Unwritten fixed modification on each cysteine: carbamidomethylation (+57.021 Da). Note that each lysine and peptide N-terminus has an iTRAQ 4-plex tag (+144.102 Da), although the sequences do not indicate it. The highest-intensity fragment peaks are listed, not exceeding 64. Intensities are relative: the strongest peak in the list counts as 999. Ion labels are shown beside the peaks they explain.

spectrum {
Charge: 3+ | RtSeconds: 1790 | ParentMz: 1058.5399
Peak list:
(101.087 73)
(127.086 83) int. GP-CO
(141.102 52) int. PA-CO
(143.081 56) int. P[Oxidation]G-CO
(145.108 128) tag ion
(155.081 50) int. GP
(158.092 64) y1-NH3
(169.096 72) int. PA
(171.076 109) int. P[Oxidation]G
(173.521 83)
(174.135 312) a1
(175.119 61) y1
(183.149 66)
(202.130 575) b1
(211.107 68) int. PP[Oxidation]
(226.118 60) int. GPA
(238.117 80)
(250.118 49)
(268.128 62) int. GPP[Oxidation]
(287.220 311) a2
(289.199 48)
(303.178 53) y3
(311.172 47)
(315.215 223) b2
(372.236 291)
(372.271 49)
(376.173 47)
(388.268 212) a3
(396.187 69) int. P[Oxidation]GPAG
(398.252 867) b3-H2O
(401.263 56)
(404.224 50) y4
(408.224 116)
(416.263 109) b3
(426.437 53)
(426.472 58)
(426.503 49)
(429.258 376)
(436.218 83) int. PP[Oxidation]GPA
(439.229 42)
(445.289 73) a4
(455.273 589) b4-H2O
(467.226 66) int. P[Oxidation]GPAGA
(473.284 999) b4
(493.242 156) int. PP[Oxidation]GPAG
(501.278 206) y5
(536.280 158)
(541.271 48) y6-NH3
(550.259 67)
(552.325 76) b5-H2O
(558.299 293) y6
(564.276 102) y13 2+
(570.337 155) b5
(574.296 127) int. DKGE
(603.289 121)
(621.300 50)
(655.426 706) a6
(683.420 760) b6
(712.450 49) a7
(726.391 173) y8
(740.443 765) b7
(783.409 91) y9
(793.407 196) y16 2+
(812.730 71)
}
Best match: GLTGPIGPP[Oxidation]GPAGAP[Oxidation]GDKGESGP[Oxidation]SGPAGPTGAR
Match probability: 0.55

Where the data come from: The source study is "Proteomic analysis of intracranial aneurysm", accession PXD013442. Taxon: Homo sapiens. Recorded for this sample: material: brain vessel tissue; groups in itraq mix: control and three intracranial aneurysm subgroups (pooled). Enzymatic digestion was performed using trypsin. Spectra were acquired by HCD fragmentation; the instrument was LTQ Orbitrap.